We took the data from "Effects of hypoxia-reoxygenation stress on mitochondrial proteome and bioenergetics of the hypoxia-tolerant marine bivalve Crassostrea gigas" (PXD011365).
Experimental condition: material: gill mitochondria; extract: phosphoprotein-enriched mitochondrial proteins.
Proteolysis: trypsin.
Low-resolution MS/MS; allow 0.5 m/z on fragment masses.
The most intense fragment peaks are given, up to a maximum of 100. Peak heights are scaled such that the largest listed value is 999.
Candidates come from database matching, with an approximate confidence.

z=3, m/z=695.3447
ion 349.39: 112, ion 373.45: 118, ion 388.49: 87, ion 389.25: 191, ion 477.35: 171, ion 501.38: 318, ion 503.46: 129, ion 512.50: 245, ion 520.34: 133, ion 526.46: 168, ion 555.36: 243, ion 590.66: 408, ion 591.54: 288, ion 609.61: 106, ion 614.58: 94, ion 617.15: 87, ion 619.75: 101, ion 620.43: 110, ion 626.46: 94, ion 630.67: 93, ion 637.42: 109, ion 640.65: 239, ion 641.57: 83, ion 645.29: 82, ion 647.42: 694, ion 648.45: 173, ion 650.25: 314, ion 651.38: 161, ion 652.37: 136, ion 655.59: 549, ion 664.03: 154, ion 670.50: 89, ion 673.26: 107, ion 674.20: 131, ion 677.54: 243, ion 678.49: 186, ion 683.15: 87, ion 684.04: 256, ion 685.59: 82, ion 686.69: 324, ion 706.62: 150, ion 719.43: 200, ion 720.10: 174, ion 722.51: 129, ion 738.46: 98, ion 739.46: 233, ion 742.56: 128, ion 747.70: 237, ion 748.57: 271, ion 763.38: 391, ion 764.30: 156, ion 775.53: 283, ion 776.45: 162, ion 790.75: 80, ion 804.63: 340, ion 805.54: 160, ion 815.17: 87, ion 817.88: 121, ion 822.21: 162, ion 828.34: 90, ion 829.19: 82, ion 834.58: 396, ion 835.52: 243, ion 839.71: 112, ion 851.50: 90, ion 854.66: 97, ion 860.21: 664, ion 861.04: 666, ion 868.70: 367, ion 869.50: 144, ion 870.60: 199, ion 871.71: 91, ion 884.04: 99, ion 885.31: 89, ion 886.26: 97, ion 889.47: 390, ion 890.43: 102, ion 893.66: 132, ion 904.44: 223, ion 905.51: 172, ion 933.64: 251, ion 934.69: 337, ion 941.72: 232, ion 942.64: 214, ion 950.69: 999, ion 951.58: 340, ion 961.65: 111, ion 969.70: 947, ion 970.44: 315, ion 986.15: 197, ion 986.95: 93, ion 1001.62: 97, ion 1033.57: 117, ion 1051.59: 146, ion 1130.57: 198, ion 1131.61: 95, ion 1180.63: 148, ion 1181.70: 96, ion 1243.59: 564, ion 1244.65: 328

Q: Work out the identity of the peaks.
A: 349.39 -> y3 +MAK | 477.35 -> y4 +Q | 647.42 -> y6 +GL | 775.53 -> y7 +Q | 904.44 -> y8 +E | 1033.57 -> y9 +E | 706.62 -> y12 2+ +HQL | 763.38 -> y13 2+ +I | 950.69 -> y16 2+ +DEM | 986.15 -> y17 2+ +A | 1051.59 -> b9 | 526.46 -> b9 2+ | 1180.63 -> b10 +E | 655.59 -> b11 2+ +E | 719.43 -> b12 2+ +Q | 804.63 -> b14 2+ +GL | 868.70 -> b15 2+ +Q | 969.70 -> b17 2+ +MA | 590.66 -> y5 or b10 2+ | 648.45 -> y6 isotope | 776.45 -> y7 isotope | 1181.70 -> b10 isotope

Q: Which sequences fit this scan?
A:
* LADEMIHQLEEQGLQMAK (99%)

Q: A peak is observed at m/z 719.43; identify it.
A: The ion b12 2+ gives the peak at m/z 719.43; it corresponds to the first 12 residues (LADEMIHQLEEQ), charge 2+.

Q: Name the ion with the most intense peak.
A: The ion at m/z 950.69 is y16 2+, corresponding to the last 16 residues (DEMIHQLEEQGLQMAK), charge 2+.

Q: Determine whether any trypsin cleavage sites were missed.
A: None present.

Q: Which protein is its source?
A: PH domain-containing protein (A0A8W8HS27), residues 134 to 151 (not unique: other genes encoding it, 1).